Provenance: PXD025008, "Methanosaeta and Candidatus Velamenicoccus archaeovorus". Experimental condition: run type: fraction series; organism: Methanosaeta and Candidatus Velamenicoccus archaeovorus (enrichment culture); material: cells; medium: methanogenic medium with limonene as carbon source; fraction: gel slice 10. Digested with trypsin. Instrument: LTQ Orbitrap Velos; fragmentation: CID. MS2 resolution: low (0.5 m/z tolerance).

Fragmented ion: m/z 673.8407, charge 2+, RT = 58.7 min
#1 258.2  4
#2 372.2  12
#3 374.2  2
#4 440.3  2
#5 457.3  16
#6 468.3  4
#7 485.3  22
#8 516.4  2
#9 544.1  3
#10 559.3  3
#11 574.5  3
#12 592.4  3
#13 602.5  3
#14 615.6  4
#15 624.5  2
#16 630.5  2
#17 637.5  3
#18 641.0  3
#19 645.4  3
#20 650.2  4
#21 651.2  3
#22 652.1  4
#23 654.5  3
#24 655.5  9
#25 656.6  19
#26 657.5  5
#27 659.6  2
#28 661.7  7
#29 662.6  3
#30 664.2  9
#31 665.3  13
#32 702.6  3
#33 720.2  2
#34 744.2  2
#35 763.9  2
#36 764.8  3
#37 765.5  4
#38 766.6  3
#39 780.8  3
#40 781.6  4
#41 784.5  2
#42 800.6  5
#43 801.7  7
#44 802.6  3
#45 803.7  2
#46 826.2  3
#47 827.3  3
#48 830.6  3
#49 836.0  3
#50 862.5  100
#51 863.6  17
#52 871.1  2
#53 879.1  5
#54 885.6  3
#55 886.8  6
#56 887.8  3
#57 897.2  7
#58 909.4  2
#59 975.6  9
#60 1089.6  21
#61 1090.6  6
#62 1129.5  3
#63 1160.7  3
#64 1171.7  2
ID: WANLPDFEGVAK
How sure: confident, 99%
PTMs: none
Calculated monoisotopic mass: 1345.6667 Da
Precursor error: +0.1 ppm
Intensity explained: 51%
Backbone bonds with an ion: 6 of 11
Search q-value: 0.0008
Order not shown by the fragments: P5-E8, G9-V10, A11-K12
Annotated peaks: 258.2 -> b2; 372.2 -> b3; 374.2 -> y4; 457.3 -> a4; 468.3 -> b4-NH3; 485.3 -> b4; 862.5 -> y8; 863.6 -> y8 13C; 975.6 -> y9; 1089.6 -> y10; 1090.6 -> y10 13C; 1129.5 -> b10; 1160.7 -> y11